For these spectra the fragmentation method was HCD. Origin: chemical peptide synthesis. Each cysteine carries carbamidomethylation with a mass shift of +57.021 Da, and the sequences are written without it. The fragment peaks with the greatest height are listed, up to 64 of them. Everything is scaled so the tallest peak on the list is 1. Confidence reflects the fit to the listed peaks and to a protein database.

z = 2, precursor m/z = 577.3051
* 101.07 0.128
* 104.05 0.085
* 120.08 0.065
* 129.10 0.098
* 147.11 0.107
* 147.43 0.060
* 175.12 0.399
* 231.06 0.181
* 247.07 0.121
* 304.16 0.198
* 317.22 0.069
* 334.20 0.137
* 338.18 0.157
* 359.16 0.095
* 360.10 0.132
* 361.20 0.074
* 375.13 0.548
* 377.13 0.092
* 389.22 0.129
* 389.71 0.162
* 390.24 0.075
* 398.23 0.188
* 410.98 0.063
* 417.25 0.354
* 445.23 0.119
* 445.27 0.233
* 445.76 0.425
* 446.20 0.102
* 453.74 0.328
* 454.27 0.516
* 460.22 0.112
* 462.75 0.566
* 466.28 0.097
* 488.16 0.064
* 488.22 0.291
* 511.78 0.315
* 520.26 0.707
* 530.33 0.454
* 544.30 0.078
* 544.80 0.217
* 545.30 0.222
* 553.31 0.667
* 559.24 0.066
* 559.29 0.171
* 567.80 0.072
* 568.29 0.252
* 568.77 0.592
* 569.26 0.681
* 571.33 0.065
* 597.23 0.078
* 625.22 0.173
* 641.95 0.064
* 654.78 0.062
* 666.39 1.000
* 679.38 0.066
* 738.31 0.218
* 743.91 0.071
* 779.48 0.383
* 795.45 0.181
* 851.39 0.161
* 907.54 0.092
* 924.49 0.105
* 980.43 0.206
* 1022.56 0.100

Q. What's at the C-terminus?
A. Arginine, R.

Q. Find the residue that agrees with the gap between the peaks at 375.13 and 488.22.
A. Observed difference: 113.09. Matching residue: leucine or isoleucine (L/I). Residue mass: 113.08.

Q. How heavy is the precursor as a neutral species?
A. Multiplying (m/z − 1.00728) by 2 gives a neutral mass of 1152.596 Da.

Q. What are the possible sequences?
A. MDQIISKYR - confident, 99%

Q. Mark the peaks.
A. imm. Q = 101.07; imm. M = 104.05; y1 = 175.12; b2 = 247.07; y2 = 338.18; b3 = 375.13; y6 2+ = 390.24; y7-H2O 2+ = 445.27; y7-NH3 2+ = 445.76; y7 2+ = 454.27; a4 = 460.22; y3 = 466.28; b4 = 488.22; y8 2+ = 511.78; y4 = 553.31; y5 = 666.39; y6 = 779.48; y7 = 907.54; y8 = 1022.56

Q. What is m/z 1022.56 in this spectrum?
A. Identity of m/z 1022.56: y8 - the last 8 residues (DQIISKYR), charge 1+.

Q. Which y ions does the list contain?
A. y1, y2, y3, y4, y5, y6, y7 and y8.